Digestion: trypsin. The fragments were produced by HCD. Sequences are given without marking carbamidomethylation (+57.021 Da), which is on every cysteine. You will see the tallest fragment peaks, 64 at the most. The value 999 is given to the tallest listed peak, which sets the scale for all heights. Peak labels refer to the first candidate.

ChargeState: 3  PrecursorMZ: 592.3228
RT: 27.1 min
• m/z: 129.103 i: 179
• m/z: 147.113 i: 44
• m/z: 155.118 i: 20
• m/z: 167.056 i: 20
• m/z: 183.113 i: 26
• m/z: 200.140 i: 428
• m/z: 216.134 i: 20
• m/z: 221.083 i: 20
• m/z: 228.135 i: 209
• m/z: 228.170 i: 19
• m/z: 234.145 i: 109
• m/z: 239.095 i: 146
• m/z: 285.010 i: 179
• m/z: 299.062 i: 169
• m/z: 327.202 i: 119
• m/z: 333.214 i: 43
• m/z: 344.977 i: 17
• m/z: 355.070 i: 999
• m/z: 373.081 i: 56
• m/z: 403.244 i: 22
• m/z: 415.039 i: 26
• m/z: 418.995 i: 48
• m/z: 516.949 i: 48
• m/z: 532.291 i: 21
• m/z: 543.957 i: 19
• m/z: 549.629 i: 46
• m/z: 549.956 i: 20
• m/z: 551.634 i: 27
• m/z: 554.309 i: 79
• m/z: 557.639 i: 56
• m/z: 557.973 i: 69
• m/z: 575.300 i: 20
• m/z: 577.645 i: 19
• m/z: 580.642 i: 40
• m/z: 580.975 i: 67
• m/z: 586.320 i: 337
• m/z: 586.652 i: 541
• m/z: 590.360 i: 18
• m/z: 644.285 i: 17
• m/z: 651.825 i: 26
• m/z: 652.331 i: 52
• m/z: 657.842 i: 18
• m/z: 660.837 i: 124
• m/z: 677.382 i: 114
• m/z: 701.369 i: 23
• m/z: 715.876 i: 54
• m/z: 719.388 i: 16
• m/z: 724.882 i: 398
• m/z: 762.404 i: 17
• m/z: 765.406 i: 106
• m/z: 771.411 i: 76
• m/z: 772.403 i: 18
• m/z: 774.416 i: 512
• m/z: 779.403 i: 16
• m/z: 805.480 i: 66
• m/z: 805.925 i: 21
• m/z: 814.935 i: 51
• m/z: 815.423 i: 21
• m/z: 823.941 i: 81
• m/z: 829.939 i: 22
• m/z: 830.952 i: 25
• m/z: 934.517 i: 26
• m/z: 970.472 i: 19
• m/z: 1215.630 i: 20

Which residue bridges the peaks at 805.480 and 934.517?
The observed gap, 129.037, agrees with the residue mass of glutamate (E), 129.043.

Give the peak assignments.
147.11 -> y1 | 234.15 -> y2 | 333.21 -> y3 | 590.36 -> y5 | 677.38 -> y6 | 805.48 -> y7 | 403.24 -> y7²⁺ | 934.52 -> y8 | 660.84 -> y11²⁺ | 724.88 -> y12²⁺ | 774.42 -> y13²⁺ | 830.95 -> y14²⁺ | 554.31 -> y14³⁺ | 228.14 -> b2 | 327.20 -> b3 | 970.47 -> b8 | 657.84 -> b11²⁺ | 771.41 -> b13²⁺ | 814.94 -> b14²⁺ | 129.10 -> y1-H2O | 216.13 -> y2-H2O | 651.83 -> y11-H2O²⁺ | 652.33 -> y11-NH3²⁺ | 715.88 -> y12-H2O²⁺ | 765.41 -> y13-H2O²⁺ | 762.40 -> b13-H2O²⁺ | 805.93 -> b14-H2O²⁺ | 200.14 -> a2 | 586.32 -> prec-H2O³⁺ | 586.65 -> prec-NH3³⁺ | 228.17 -> internal VK

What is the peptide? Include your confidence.
NLVKEEQEKSEKVSK
Match confidence: 0.99
Other contenders: none